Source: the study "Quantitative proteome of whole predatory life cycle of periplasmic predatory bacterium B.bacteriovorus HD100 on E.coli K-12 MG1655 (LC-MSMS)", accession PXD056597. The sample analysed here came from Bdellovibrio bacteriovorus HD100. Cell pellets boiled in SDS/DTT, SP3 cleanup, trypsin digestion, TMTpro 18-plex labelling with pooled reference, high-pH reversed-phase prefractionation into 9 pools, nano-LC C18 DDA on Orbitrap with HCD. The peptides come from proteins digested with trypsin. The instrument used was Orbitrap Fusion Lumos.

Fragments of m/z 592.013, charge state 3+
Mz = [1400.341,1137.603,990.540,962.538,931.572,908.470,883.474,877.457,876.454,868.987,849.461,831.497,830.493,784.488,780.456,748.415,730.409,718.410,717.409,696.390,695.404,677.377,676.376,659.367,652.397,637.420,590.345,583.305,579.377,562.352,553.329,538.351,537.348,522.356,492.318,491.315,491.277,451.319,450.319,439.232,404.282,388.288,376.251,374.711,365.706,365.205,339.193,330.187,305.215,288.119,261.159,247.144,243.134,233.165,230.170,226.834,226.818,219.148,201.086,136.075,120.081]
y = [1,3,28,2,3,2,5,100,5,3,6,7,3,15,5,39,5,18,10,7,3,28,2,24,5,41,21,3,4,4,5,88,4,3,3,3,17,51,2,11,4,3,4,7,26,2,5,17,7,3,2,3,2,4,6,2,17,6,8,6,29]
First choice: (tmtpro)-ADVSAELFVSK(tmtpro) (secure)
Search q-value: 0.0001
Species: Bdellovibrio bacteriovorus
Stretches of unproven order: none
Fragment ions:
120.081 F immonium
201.086 int. AE
219.148 int. FV-CO
233.165 int. LF-CO
243.134 int. EL
247.144 int. FV
261.159 int. LF
288.119 int. SAE
305.215 intact tag
376.251 b1
451.319 y1
491.277 b2
538.351 y2
562.352 a3
590.345 b3
637.420 y3
659.367 b4-H2O
677.377 b4
730.409 b5-H2O
748.415 b5
784.488 y4
849.461 a6
877.457 b6
990.540 b7
1137.603 b8